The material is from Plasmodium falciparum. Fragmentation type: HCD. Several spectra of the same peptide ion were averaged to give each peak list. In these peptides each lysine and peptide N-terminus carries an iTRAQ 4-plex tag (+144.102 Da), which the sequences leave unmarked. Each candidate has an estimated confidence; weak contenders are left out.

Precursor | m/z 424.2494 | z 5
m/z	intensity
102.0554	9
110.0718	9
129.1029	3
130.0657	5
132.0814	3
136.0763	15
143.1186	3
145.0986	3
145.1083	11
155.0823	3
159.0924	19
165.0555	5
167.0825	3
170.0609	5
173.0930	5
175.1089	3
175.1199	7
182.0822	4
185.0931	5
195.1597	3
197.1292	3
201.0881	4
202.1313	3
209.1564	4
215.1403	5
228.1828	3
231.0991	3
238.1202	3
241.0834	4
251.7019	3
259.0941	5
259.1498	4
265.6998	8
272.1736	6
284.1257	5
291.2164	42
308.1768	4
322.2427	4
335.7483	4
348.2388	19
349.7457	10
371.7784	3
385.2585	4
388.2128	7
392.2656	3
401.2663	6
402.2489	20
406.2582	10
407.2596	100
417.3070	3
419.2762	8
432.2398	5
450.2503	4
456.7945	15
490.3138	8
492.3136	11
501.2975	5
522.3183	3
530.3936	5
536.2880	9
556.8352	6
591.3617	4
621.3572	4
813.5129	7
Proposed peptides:
1. KLPADVAEELATTAQK (prob. 99%)
Chemical formula: C85[13C]9H161N22[15N]3O29
Theoretical neutral mass: 2116.2105 Da
From protein: Fructose-bisphosphate aldolase (FBPA, Q7KQL9)
Organism: Plasmodium falciparum
Stretches of unproven order: P3-A4, L10-T12
Annotation:
* 102.06 = immonium E
* 145.10 = internal AT-CO
* 145.11 = intact tag
* 155.08 = internal AT-H2O
* 173.09 = internal AT
* 201.09 = internal AE
* 209.16 = b1++
* 231.10 = internal EE-CO
* 241.08 = internal EE-H2O
* 259.09 = internal EE
* 265.70 = b2++
* 284.13 = internal PAD
* 291.22 = y1
* 349.75 = b4++
* 401.27 = y2-H2O
* 402.25 = y2-NH3
* 407.26 = b5++
* 417.31 = b1
* 419.28 = y2
* 456.79 = b6++
* 490.31 = y3
* 492.31 = b7++
* 530.39 = b2
* 556.84 = b8++
* 591.36 = y4
* 621.36 = b9++
* 813.51 = b5